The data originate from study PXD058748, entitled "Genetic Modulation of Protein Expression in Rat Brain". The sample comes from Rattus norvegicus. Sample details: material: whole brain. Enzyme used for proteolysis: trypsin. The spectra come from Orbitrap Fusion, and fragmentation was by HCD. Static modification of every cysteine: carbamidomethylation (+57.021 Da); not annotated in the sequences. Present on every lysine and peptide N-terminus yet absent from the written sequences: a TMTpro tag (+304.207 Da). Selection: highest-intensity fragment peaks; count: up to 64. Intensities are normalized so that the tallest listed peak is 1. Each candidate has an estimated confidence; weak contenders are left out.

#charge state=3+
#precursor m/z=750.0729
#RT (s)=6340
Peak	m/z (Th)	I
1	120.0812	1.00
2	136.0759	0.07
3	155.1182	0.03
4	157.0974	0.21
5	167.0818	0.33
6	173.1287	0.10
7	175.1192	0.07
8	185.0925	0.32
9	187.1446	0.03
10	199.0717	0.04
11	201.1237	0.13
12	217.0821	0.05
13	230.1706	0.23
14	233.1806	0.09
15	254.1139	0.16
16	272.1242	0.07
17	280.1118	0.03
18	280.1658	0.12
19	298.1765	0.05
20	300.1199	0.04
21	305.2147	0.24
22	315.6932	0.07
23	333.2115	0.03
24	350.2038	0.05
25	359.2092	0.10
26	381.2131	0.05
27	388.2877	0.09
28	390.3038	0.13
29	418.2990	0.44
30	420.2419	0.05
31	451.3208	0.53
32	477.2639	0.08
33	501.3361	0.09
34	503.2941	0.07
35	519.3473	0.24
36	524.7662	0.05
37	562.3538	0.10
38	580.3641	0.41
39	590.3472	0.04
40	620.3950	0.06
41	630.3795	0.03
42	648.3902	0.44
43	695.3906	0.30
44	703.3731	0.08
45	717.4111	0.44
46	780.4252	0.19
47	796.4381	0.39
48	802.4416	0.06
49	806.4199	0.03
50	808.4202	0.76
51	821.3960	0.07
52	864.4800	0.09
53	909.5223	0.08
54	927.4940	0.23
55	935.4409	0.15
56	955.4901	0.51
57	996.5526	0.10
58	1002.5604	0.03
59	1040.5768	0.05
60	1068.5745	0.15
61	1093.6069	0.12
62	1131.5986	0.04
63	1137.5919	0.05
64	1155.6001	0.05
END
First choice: LTECFLSPSLTDEK, probability 0.99
Molecular formula: C87[13C]14H164N18[15N]4O32S
Intensity explained: 79%
Bonds covered: 13 of 13
Protein: cAMP and cAMP-inhibited cGMP 3',5'-cyclic phosphodiesterase 10A (Pde10a, Q9QYJ6)
Position in protein: 15-28
Measured neutral mass: 2247.197 Da
Fragment annotation: imm. F (120.0812) | internal SP-CO (157.0974) | internal SP-H2O (167.0818) | internal LS-CO (173.1287) | internal SP (185.0925) | internal TD-H2O (199.0717) | internal LS (201.1237) | internal TD (217.0821) | internal SPS-H2O (254.1139) | internal SPS (272.1242) | internal LSP-H2O (280.1658) | internal LSP (298.1765) | tag ion (305.2147) | a1 (390.3038) | b1 (418.2990) | y1 (451.3208) | b2-H2O (501.3361) | b2 (519.3473) | y2-H2O (562.3538) | y2 (580.3641) | a3 (620.3950) | b3-H2O (630.3795) | b3 (648.3902) | y3 (695.3906) | a4 (780.4252) | y4 (796.4381) | b4 (808.4202) | y5 (909.5223) | a5 (927.4940) | b5 (955.4901) | y6 (996.5526) | a6 (1040.5768) | b6 (1068.5745) | y7 (1093.6069) | b7-H2O (1137.5919) | b7 (1155.6001)
Likely co-fragmented peptide: DTNGENIAESLVAEGLASR [z=3] - y1 (175.1192) | y5 (503.2941) | y7 (703.3731) | y8 (802.4416) | b5 (821.3960) | b6 (935.4409) | y10 (1002.5604) | y11 (1131.5986)